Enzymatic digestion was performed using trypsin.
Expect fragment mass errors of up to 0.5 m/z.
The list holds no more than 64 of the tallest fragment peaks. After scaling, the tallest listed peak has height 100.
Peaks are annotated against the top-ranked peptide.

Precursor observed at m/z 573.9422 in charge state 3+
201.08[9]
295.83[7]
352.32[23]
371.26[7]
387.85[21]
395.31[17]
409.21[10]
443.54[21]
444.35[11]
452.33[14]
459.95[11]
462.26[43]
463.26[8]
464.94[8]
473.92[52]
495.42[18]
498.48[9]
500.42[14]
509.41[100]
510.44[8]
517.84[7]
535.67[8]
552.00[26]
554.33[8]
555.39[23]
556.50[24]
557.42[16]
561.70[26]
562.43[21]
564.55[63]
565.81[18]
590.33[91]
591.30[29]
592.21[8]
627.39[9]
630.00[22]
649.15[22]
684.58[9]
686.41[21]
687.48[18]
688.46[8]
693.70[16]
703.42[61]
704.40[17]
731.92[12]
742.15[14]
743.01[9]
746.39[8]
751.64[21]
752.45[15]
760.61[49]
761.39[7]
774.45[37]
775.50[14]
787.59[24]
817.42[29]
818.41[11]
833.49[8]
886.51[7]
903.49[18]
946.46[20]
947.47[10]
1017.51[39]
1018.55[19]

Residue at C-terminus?
K = lysine.

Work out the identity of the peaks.
462.26	y4
590.33	y5
295.83	y5^2
703.42	y6
352.32	y6^2
774.45	y7
387.85	y7^2
903.49	y8
452.33	y8^2
517.84	y9^2
760.61	y13^2
201.08	b2
686.41	b6
817.42	b7
409.21	b7^2
946.46	b8
473.92	b8^2
1017.51	b9
509.41	b9^2
630.00	b11^2
787.59	b14^2
886.51	y8-17
500.42	b9-18^2
463.26	y4 M+1
591.30	y5 M+1
704.40	y6 M+1
775.50	y7 M+1
818.41	b7 M+1
947.47	b8 M+1
1018.55	b9 M+1

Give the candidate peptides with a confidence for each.
  AEEKDLMEALQDEAK [0.99]

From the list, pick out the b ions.
b2, b6, b7, b8, b9, b11 and b14.

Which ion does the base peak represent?
The ion at m/z 509.41 is b9^2, corresponding to the first 9 residues (AEEKDLMEA), charge 2+.

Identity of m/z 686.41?
The peak at m/z 686.41 comes from b6, that is, the first 6 residues (AEEKDL), charge 1+.

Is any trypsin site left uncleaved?
The peptide has 1, after K4.